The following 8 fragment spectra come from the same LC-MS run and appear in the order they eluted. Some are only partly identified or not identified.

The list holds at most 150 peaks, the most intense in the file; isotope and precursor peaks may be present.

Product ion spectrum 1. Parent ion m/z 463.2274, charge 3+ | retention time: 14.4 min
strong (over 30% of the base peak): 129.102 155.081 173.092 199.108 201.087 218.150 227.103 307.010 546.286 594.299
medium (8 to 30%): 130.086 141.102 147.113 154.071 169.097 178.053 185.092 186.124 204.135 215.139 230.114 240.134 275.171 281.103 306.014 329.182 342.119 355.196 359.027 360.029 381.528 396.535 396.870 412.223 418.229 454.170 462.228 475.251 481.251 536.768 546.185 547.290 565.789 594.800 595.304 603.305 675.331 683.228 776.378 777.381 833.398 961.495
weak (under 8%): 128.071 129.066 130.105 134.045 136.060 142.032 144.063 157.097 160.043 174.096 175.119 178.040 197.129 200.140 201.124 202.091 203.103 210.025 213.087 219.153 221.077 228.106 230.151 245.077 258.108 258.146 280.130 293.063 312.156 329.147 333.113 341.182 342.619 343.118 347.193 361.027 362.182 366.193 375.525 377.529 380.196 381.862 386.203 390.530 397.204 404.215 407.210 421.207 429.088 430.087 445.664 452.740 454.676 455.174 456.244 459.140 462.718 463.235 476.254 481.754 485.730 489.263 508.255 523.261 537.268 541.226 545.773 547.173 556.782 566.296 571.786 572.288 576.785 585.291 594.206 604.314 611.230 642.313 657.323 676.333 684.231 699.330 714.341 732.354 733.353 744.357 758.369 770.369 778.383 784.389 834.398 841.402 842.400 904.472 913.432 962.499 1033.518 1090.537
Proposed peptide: AEPEKTE[+57.0215]GAAEAK [0.30]; else AEPEKTEGAAE[+57.0215]AK [0.20]; else AEPEK[+57.0215]TEGAAEAK [0.20]
Annotated peaks for the leading candidate:
147.11	y1
218.15	y2
347.19	y3
418.23	y4
489.26	y5
546.29	y6
732.35	y7
833.40	y8
961.50	y9
481.25	y9^2+
1090.54	y10
545.77	y10^2+
594.30	y11^2+
396.54	y11^3+
201.09	b2
485.73	b9^2+
129.10	y1-18
130.09	y1-17
200.14	y2-18
201.12	y2-17
329.18	y3-18
714.34	y7-18
536.77	y10-18^2+
585.29	y11-18^2+
280.13	b3-18
173.09	a2
329.15	int. GAAE
355.20	int. PEK
456.24	int. PEKT
642.31	int. PEKTE[+57.0215]
699.33	int. PEKTE[+57.0215]G
130.11	y1-18 isotope
174.10	a2 isotope
202.09	b2 isotope
219.15	y2 isotope
396.87	y11^3+ isotope
397.20	y11^3+ 2nd isotope
481.75	y9^2+ isotope
537.27	y10-18^2+ isotope
547.29	y6 isotope
594.80	y11^2+ isotope
595.30	y11^2+ 2nd isotope
733.35	y7 isotope
834.40	y8 isotope
962.50	y9 isotope

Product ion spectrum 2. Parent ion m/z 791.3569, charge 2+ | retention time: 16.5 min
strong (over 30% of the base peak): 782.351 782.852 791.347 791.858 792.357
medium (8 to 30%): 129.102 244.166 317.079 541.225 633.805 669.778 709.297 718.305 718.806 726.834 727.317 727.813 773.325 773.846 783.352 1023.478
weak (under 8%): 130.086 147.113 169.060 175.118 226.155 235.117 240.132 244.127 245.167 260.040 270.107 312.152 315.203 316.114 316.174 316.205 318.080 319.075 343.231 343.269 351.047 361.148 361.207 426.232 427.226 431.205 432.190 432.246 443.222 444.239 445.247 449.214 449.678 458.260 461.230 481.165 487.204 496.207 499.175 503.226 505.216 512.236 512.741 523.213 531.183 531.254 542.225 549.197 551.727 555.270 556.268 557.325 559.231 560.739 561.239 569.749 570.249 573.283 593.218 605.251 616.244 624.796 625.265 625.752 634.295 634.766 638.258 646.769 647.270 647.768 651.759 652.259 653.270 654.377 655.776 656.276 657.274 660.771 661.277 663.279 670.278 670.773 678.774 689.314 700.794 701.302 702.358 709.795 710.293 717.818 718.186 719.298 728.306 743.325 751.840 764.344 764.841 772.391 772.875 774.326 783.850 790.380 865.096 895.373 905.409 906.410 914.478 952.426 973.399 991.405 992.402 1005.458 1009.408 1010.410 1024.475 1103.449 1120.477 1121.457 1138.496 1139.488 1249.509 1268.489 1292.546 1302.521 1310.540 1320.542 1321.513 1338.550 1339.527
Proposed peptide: unknown

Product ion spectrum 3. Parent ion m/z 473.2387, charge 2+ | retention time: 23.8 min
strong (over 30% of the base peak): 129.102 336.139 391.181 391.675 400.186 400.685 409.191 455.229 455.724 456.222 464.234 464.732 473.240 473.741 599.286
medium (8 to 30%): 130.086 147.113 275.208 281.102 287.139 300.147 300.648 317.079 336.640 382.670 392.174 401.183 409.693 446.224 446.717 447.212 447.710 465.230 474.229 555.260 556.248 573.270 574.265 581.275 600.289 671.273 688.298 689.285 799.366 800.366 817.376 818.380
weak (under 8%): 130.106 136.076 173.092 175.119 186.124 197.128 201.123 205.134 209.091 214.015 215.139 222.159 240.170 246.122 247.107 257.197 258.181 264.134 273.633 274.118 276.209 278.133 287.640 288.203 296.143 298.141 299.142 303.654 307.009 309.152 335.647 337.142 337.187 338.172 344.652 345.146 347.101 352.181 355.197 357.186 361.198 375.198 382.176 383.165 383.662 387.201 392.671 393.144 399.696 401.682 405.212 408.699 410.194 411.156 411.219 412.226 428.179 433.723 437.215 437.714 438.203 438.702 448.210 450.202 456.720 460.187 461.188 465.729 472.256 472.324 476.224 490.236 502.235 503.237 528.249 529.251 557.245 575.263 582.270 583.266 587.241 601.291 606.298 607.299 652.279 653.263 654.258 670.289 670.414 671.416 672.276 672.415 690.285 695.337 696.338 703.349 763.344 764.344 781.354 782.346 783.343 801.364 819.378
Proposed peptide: QYLLDKK, carrying a calcium ion in place of two protons (+37.947 Da) at an undetermined site [0.85]
Annotated peaks:
147.11	y1
275.21	y2
428.18	y3
405.21	b3
671.27	b5
799.37	b6
400.19	b6^2+
129.10	y1-18
130.09	y1-17
257.20	y2-18
258.18	y2-17
411.16	y3-17
274.12	b2-18
387.20	b3-18
653.26	b5-18
781.35	b6-18
782.35	b6-17
391.18	b6-18^2+
391.68	b6-17^2+
264.13	a2
464.23	precursor-18^2+
473.24	precursor^2+
136.08	immonium Y
130.11	y1-18 isotope
276.21	y2 isotope
392.17	b6-17^2+ isotope
400.69	b6^2+ isotope
401.18	b6^2+ 2nd isotope
401.68	b6^2+ 3rd isotope
464.73	precursor-18^2+ isotope
465.23	precursor-18^2+ 2nd isotope
465.73	precursor-18^2+ 3rd isotope
473.74	precursor^2+ isotope
672.28	b5 isotope
783.34	b6-17 isotope
800.37	b6 isotope
801.36	b6 2nd isotope

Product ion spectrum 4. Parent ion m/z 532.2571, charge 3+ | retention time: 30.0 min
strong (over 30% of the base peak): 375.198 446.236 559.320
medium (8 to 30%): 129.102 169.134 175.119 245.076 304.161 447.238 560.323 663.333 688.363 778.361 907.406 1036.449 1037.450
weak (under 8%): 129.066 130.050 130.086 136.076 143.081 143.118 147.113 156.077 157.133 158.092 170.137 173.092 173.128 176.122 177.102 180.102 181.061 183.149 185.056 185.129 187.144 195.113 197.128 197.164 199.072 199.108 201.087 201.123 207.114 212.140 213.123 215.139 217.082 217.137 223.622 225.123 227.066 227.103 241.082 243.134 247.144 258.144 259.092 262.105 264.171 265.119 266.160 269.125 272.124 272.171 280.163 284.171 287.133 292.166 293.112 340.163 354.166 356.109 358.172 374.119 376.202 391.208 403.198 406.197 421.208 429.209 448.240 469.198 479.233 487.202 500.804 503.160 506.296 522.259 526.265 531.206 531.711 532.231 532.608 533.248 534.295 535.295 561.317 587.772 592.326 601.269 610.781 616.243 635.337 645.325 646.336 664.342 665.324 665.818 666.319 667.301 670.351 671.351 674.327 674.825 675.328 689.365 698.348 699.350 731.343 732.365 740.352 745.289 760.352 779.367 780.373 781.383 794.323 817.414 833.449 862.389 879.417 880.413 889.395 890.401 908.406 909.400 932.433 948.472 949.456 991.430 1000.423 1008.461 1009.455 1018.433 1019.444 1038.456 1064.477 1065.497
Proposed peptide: KYELEN[+0.9840]EEIAAER [0.99]
Annotated peaks:
175.12	y1
304.16	y2
375.20	y3
446.24	y4
223.62	y4^2+
559.32	y5
280.16	y5^2+
688.36	y6
932.43	y8
292.17	b2
421.21	b3
534.30	b4
663.33	b5
778.36	b6
907.41	b7
1036.45	b8
158.09	y1-17
287.13	y2-17
358.17	y3-17
429.21	y4-17
670.35	y6-18
403.20	b3-18
645.33	b5-18
760.35	b6-18
889.40	b7-18
1018.43	b8-18
264.17	a2
506.30	a4
635.34	a5
143.08	int. AA
157.13	int. IA-28
173.09	int. AE-28
185.13	int. IA
201.09	int. AE
215.14	int. EL-28
217.08	int. EN[+0.9840]-28
225.12	int. EL-18
227.07	int. EN[+0.9840]-18
241.08	int. EE-18
243.13	int. EL
245.08	int. EN[+0.9840]
259.09	int. EE
265.12	int. YE-28
272.12	int. AAE
293.11	int. YE
356.11	int. EN[+0.9840]E-18
374.12	int. EN[+0.9840]E
406.20	int. YEL
487.20	int. ELEN[+0.9840]
503.16	int. EN[+0.9840]EE
136.08	immonium Y
176.12	y1 isotope
376.20	y3 isotope
447.24	y4 isotope
448.24	y4 2nd isotope
535.30	b4 isotope
560.32	y5 isotope
664.34	b5 isotope
671.35	y6-18 isotope
689.37	y6 isotope
779.37	b6 isotope
780.37	b6 2nd isotope
890.40	b7-18 isotope
908.41	b7 isotope
1019.44	b8-18 isotope
1037.45	b8 isotope
1038.46	b8 2nd isotope

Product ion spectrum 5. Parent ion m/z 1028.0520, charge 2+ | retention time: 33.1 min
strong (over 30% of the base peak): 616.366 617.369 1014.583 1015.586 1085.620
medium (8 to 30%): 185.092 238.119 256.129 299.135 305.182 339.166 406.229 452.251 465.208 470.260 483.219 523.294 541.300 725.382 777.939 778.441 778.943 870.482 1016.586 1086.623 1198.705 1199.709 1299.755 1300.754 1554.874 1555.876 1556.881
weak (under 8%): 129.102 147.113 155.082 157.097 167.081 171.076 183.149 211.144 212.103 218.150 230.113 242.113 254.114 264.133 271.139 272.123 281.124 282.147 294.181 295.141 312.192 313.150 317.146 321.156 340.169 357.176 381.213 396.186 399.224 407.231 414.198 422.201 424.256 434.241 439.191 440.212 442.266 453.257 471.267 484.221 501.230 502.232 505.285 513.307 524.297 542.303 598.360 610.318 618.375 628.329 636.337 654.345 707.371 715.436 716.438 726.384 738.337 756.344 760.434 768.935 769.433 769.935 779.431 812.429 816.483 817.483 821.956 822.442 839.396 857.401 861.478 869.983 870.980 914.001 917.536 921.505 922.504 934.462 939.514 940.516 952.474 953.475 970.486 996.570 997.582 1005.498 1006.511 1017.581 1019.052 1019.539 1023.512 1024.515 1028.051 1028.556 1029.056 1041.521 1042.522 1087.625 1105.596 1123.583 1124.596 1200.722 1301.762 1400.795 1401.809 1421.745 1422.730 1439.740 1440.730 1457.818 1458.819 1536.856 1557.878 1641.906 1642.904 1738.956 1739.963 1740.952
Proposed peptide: AGTSPSPGTTLAPTTVPITSAK [0.99]
Annotated peaks:
147.11	y1
218.15	y2
305.18	y3
406.23	y4
616.37	y6
715.44	y7
816.48	y8
917.54	y9
1014.58	y10
1085.62	y11
1198.71	y12
1299.76	y13
1400.80	y14
1457.82	y15
1554.87	y16
777.94	y16^2+
1641.91	y17
1738.96	y18
869.98	y18^2+
230.11	b3
317.15	b4
414.20	b5
501.23	b6
857.40	b10
970.49	b11
1041.52	b12
1439.74	b16
129.10	y1-18
598.36	y6-18
996.57	y10-18
1536.86	y16-18
768.94	y16-18^2+
212.10	b3-18
299.14	b4-18
396.19	b5-18
483.22	b6-18
738.34	b9-18
839.40	b10-18
952.47	b11-18
1023.51	b12-18
1019.05	precursor-18^2+
1019.54	precursor-17^2+
1028.05	precursor^2+
155.08	int. PG
157.10	int. SP-28
167.08	int. SP-18
183.15	int. PI-28
185.09	int. SP
211.14	int. PI
238.12	int. PGT-18
242.11	int. SPG
254.11	int. SPS-18
256.13	int. PGT
264.13	int. PSP-18
272.12	int. SPS
282.15	int. PSP
294.18	int. PIT-18
312.19	int. PIT
339.17	int. PSPG
357.18	int. PGTT
399.22	int. PTTV
440.21	int. PSPGT
470.26	int. PGTTL
541.30	int. PGTTLA
340.17	int. PSPG isotope
407.23	y4 isotope
471.27	int. PGTTL isotope
484.22	b6-18 isotope
502.23	b6 isotope
542.30	int. PGTTLA isotope
617.37	y6 isotope
618.38	y6 2nd isotope
716.44	y7 isotope
769.43	y16-18^2+ isotope
769.94	y16-18^2+ 2nd isotope
778.44	y16^2+ isotope
778.94	y16^2+ 2nd isotope
817.48	y8 isotope
870.48	y18^2+ isotope
870.98	y18^2+ 2nd isotope
953.48	b11-18 isotope
997.58	y10-18 isotope
1015.59	y10 isotope
1016.59	y10 2nd isotope
1017.58	y10 3rd isotope
1024.52	b12-18 isotope
1028.56	precursor^2+ isotope
1029.06	precursor^2+ 2nd isotope
1042.52	b12 isotope
1086.62	y11 isotope
1087.63	y11 2nd isotope
1199.71	y12 isotope
1200.72	y12 2nd isotope
1300.75	y13 isotope
1301.76	y13 2nd isotope
1401.81	y14 isotope
1458.82	y15 isotope
1555.88	y16 isotope
1556.88	y16 2nd isotope
1557.88	y16 3rd isotope
1642.90	y17 isotope
1739.96	y18 isotope
1740.95	y18 2nd isotope

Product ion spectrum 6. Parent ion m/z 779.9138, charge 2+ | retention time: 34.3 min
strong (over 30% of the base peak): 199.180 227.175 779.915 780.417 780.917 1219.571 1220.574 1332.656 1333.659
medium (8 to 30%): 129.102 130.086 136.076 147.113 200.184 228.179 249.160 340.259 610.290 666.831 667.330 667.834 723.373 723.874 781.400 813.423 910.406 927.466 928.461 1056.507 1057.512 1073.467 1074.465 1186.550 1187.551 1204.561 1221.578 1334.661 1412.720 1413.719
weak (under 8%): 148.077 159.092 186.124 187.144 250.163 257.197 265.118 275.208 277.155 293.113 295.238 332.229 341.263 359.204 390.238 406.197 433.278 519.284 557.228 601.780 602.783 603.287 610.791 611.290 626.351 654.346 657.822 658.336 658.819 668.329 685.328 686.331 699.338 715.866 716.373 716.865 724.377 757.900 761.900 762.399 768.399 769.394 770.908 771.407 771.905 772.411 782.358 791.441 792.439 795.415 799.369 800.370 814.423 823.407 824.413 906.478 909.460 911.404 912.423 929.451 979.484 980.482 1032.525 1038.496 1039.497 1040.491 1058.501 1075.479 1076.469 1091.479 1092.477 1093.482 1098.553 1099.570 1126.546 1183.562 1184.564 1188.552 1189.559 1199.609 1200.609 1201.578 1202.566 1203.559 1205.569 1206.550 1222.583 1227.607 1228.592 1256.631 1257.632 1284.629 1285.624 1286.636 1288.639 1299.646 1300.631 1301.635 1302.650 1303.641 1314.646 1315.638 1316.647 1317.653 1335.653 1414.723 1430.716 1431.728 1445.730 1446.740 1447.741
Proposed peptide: IILYENPNFTGKK and a sodium ion in place of a proton (+21.982 Da), position not fixed by the fragments [0.90]
Annotated peaks:
147.11	y1
275.21	y2
332.23	y3
433.28	y4
791.44	y7
1056.51	y9
1219.57	y10
610.29	y10^2+
1332.66	y11
666.83	y11^2+
1445.73	y12
723.37	y12^2+
227.18	b2
340.26	b3
654.35	b5
979.48	b8
1126.55	b9
1227.61	b10
1284.63	b11
1412.72	b12
129.10	y1-18
130.09	y1-17
257.20	y2-18
1038.50	y9-18
601.78	y10-17^2+
1314.65	y11-18
1315.64	y11-17
657.82	y11-18^2+
199.18	a2
626.35	a5
1098.55	a9
1199.61	a10
1256.63	a11
770.91	precursor-18^2+
771.41	precursor-17^2+
779.92	precursor^2+
186.12	int. GK
249.16	int. LY-28
277.16	int. LY
390.24	int. ILY
136.08	immonium Y
200.18	a2 isotope
228.18	b2 isotope
250.16	int. LY-28 isotope
341.26	b3 isotope
610.79	y10^2+ isotope
611.29	y10^2+ 2nd isotope
667.33	y11^2+ isotope
667.83	y11^2+ 2nd isotope
723.87	y12^2+ isotope
724.38	y12^2+ 2nd isotope
771.91	precursor-17^2+ isotope
772.41	precursor-17^2+ 2nd isotope
780.42	precursor^2+ isotope
780.92	precursor^2+ 2nd isotope
792.44	y7 isotope
980.48	b8 isotope
1039.50	y9-18 isotope
1040.49	y9-18 2nd isotope
1057.51	y9 isotope
1200.61	a10 isotope
1220.57	y10 isotope
1221.58	y10 2nd isotope
1222.58	y10 3rd isotope
1257.63	a11 isotope
1285.62	b11 isotope
1286.64	b11 2nd isotope
1316.65	y11-17 isotope
1317.65	y11-17 2nd isotope
1333.66	y11 isotope
1334.66	y11 2nd isotope
1335.65	y11 3rd isotope
1413.72	b12 isotope
1414.72	b12 2nd isotope
1446.74	y12 isotope
1447.74	y12 2nd isotope

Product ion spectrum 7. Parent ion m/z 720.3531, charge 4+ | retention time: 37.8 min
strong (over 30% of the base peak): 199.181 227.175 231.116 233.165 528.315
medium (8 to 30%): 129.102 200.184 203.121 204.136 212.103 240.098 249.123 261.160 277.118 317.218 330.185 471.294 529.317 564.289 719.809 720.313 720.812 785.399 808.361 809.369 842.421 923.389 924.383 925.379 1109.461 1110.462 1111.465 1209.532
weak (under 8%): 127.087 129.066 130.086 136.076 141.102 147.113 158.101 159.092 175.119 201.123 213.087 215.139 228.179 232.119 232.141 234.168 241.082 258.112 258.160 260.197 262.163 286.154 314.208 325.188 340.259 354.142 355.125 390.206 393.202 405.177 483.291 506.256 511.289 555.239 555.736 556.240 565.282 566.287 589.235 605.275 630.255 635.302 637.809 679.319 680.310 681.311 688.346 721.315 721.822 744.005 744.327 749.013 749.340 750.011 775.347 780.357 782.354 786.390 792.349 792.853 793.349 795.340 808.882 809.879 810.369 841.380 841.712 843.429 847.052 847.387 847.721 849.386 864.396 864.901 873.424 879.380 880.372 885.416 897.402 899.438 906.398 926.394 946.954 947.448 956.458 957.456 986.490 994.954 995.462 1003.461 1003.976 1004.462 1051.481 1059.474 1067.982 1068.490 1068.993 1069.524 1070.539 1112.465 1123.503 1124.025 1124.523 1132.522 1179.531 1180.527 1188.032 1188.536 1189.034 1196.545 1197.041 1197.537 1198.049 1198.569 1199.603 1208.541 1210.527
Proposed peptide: no confident match

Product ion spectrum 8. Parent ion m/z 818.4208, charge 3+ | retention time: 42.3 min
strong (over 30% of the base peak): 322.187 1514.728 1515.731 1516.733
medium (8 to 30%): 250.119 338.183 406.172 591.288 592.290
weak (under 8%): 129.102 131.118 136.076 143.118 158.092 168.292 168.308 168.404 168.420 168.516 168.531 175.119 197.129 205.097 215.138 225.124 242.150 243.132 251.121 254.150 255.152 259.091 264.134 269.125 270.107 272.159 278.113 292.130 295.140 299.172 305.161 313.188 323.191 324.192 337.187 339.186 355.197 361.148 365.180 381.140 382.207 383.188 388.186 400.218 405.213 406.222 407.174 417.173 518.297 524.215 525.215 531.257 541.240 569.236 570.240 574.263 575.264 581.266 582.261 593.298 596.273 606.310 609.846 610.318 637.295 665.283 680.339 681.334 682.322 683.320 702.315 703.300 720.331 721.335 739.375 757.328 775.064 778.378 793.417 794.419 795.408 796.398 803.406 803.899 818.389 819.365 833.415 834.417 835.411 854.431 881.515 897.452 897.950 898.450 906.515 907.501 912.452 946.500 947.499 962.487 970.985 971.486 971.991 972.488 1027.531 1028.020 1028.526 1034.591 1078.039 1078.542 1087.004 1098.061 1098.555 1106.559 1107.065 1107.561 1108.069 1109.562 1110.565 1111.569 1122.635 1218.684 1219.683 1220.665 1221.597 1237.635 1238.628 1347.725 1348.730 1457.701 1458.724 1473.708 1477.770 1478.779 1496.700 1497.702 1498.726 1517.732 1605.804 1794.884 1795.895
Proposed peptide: LQGTLFSTEEEPSKLLVQN[+0.9840]YR [0.80]; else LQGTLFSTEEEPSKLLVQ[+0.9840]NYR [0.10]
Annotated peaks for the leading candidate:
175.12	y1
338.18	y2
581.27	y4
680.34	y5
793.42	y6
906.52	y7
1034.59	y8
1218.68	y10
609.85	y10^2+
1347.73	y11
1605.80	y13
803.41	y13^2+
897.45	y15^2+
970.99	y16^2+
1027.53	y17^2+
1078.04	y18^2+
1106.56	y19^2+
242.15	b2
299.17	b3
400.22	b4
158.09	y1-17
1098.06	y19-17^2+
225.12	b2-17
382.21	b4-18
383.19	b4-17
136.08	immonium Y
339.19	y2 isotope
794.42	y6 isotope
897.95	y15^2+ isotope
898.45	y15^2+ 2nd isotope
971.49	y16^2+ isotope
971.99	y16^2+ 2nd isotope
972.49	y16^2+ 3rd isotope
1078.54	y18^2+ isotope
1098.56	y19-17^2+ isotope
1107.07	y19^2+ isotope
1107.56	y19^2+ 2nd isotope
1108.07	y19^2+ 3rd isotope
1219.68	y10 isotope

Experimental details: The sample originates from Homo sapiens. Sample conditions: material: lens fiber cells; extract: urea-insoluble fraction. Enzyme: trypsin. Data were collected with HCD fragmentation on Q Exactive.